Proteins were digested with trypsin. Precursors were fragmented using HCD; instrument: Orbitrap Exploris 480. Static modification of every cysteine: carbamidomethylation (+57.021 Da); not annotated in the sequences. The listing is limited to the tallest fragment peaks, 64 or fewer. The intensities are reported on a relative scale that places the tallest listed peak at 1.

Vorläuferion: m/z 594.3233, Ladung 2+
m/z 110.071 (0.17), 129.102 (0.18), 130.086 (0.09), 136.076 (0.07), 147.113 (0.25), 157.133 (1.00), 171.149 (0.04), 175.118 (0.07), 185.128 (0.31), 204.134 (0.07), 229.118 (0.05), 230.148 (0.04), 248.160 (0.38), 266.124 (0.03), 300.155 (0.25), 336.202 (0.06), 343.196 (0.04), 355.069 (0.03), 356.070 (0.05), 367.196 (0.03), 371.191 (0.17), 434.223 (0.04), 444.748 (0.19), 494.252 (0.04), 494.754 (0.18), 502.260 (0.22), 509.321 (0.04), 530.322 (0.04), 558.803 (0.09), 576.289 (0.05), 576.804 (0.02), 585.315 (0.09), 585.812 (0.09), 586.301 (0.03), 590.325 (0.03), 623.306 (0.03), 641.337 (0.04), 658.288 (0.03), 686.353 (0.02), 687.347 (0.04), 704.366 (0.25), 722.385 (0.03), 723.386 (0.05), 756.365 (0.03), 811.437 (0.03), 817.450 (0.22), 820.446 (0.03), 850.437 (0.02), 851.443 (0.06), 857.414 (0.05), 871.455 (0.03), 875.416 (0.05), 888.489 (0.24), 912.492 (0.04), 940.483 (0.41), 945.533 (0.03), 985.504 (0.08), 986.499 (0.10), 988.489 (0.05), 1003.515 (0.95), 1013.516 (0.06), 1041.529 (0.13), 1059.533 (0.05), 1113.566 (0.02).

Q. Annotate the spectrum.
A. 129.102 y(1)-18 | 130.086 y(1)-17 | 147.113 y(1) | 157.133 a(2) | 185.128 b(2) | 229.118 ID internal | 230.148 y(2)-18 | 248.160 y(2) | 300.155 b(3) | 343.196 a(4) | 371.191 b(4) | 434.223 y(4) | 444.748 y(8)(2+) | 502.260 y(9)(2+) | 558.803 y(10)(2+) | 585.315 p-18(2+) | 585.812 p-17(2+) | 590.325 y(5) | 686.353 y(6)-18 | 687.347 y(6)-17 | 704.366 y(6) | 811.437 b(8) | 817.450 y(7) | 871.455 y(8)-17 | 888.489 y(8) | 912.492 a(9) | 940.483 b(9) | 985.504 y(9)-18 | 986.499 y(9)-18+i | 1003.515 y(9) | 1041.529 b(10)

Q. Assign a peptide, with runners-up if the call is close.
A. AIDAINRGETK
Chance of being right: 99%

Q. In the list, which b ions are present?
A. b2, b3, b4, b8, b9 and b10.

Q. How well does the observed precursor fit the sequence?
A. Calculated m/z: 594.3226; error: +1.2 ppm.

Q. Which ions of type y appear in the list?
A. y1, y2, y4, y5, y6, y7, y8, y9 and y10.

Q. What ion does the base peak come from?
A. You are looking at a(2) at m/z 157.133, which corresponds to the first 2 residues (AI), charge 1+, minus CO.